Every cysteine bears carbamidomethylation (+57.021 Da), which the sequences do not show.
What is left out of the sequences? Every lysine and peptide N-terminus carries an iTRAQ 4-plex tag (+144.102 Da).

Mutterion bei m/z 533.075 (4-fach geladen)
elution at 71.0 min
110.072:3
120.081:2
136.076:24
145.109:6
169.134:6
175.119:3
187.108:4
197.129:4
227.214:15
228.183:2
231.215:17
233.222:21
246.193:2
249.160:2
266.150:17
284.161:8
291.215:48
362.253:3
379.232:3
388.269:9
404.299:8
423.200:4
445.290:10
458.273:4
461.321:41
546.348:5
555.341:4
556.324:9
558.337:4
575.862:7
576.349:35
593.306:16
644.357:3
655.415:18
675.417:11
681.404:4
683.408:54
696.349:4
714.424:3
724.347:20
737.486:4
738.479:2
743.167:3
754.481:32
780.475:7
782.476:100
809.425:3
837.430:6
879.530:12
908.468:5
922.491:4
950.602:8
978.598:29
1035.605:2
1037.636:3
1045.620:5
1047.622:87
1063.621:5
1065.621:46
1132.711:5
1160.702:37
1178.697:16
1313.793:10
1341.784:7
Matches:
  KEHVPVSIYLVN[+0.9840]GIK: very strong, 99%
Calculated monoisotopic mass: 2128.2621 Da | Intensity explained: 73% | Backbone bonds with an ion: 12 of 14 | Species: Neisseria gonorrhoeae | Observed mass: 2128.271 Da
Annotation:
110.072:3 "Imm-H"
120.081:2 "unassigned"
136.076:24 "Imm-Y"
145.109:6 "intact tag"
169.134:6 "int VP-CO"
175.119:3 "unassigned"
187.108:4 "int VS"
197.129:4 "int VP"
227.214:15 "unassigned"
228.183:2 "unassigned"
231.215:17 "unassigned"
233.222:21 "unassigned"
246.193:2 "unassigned"
249.160:2 "unassigned"
266.150:17 "int PVS-H2O"
284.161:8 "int PVS"
291.215:48 "y1"
362.253:3 "unassigned"
379.232:3 "unassigned"
388.269:9 "unassigned"
404.299:8 "y2"
423.200:4 "unassigned"
445.290:10 "unassigned"
458.273:4 "unassigned"
461.321:41 "y3"
546.348:5 "b2"
555.341:4 "unassigned"
556.324:9 "unassigned"
558.337:4 "y4-H2O"
575.862:7 "unassigned"
576.349:35 "y4"
593.306:16 "unassigned"
644.357:3 "unassigned"
655.415:18 "a3"
675.417:11 "y5"
681.404:4 "unassigned"
683.408:54 "b3"
696.349:4 "unassigned"
714.424:3 "unassigned"
724.347:20 "unassigned"
737.486:4 "unassigned"
738.479:2 "unassigned"
743.167:3 "unassigned"
754.481:32 "a4"
780.475:7 "unassigned"
782.476:100 "b4"
809.425:3 "unassigned"
837.430:6 "unassigned"
879.530:12 "b5"
908.468:5 "unassigned"
922.491:4 "unassigned"
950.602:8 "a6"
978.598:29 "b6"
1035.605:2 "unassigned"
1037.636:3 "a7"
1045.620:5 "unassigned"
1047.622:87 "b7-H2O"
1063.621:5 "unassigned"
1065.621:46 "b7"
1132.711:5 "unassigned"
1160.702:37 "b8-H2O"
1178.697:16 "unassigned"
1313.793:10 "unassigned"
1341.784:7 "b9"

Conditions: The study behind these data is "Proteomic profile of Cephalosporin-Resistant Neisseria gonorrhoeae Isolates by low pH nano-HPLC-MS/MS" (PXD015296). The sample is from Neisseria gonorrhoeae. Conditions of this sample: material: cells; medium: GC agar; time: 20 h growth; extract: whole-cell lysate, tryptic peptides; itraq channels: reference strain ATCC 49226 (114) and three cephalosporin-resistant clinical isolates (115, 116, 117). Digest: trypsin. Instrument: Q Exactive.